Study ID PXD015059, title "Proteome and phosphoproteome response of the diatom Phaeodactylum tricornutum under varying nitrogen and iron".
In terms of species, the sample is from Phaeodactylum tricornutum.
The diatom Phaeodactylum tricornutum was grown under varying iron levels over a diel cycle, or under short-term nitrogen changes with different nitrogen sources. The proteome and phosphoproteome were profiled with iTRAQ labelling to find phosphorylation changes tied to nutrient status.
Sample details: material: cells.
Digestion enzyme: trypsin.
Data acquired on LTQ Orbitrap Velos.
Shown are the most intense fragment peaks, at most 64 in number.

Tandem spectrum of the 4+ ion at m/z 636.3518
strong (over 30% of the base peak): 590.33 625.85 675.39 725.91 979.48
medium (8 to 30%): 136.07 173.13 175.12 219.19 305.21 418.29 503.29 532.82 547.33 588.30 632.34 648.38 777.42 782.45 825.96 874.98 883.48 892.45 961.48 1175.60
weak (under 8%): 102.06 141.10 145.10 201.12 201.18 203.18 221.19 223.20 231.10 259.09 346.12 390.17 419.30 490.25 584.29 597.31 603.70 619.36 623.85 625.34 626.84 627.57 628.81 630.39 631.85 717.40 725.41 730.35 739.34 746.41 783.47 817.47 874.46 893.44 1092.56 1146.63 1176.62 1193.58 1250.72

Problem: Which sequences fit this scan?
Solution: (itraq8)-LETEDSLTVADK(itraq8)ESQIR - firm, 99%

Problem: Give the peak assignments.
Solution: 725.91 (y10++), 625.85 (y8++), 675.39 (y9++), 590.33 (y7++), 979.48 (b6), 547.33 (b2), 418.29 (b1), 961.48 (b6-H2O), 532.82 (y6++), 892.45 (b5), 782.45 (y11++), 883.48 (y13++), 648.38 (b3), 632.34 (y5), 305.21 (cleaved tag), 825.96 (y12++), 777.42 (b4), 503.29 (y4), 175.12 (y1), 173.13 (internal SL-CO), 1175.60 (b8-H2O), 231.10 (internal ET), 102.06 (E immonium), 346.12 (internal TED), 201.12 (internal SL), 717.40 (y10-NH3++), 631.85 (parent-H2O++++)

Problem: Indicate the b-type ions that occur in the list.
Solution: b1, b2, b3, b4, b5 and b6.